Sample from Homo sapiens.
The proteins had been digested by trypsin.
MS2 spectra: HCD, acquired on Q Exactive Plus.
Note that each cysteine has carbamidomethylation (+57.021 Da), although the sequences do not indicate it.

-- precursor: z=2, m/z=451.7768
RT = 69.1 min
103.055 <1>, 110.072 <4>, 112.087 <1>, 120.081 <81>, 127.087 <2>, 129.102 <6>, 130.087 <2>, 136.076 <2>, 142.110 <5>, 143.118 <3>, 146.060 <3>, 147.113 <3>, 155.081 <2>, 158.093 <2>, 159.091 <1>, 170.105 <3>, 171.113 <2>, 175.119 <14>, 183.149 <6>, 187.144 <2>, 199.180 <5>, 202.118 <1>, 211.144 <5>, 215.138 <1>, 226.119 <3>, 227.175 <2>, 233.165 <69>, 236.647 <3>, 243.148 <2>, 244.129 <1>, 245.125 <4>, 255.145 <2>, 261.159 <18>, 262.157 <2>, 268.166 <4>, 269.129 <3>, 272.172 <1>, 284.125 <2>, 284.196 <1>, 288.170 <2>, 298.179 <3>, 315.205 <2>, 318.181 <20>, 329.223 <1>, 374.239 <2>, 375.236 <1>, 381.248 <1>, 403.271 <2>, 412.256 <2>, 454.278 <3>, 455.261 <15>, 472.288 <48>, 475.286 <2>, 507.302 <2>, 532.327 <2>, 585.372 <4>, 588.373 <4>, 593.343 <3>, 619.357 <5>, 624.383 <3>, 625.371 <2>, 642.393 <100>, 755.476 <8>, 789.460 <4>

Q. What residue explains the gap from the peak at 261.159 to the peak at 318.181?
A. It works out to 57.022, which fits glycine (G) (residue mass 57.021).

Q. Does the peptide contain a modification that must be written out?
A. None.

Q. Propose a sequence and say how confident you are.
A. FIGLPLSR
Posterior probability: 0.99

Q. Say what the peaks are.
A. 642.393 = y(6), 120.081 = imm(F), 233.165 = a(2), 472.288 = y(4), 318.181 = b(3), 261.159 = b(2), 455.261 = y(4)-NH3, 175.119 = y(1), 755.476 = y(7), 183.149 = int. LP-CO, 211.144 = int. LP, 585.372 = y(5), 268.166 = int. GLP, 245.125 = y(2)-NH3, 624.383 = y(6)-H2O, 143.118 = int. IG-CO, 454.278 = y(4)-H2O, 236.647 = y(4)++, 171.113 = int. IG, 158.093 = y(1)-NH3, 625.371 = y(6)-NH3, 243.148 = b(2)-H2O, 375.236 = y(3), 381.248 = int. IGLP, 284.196 = int. IGL, 112.087 = imm(R-NH3)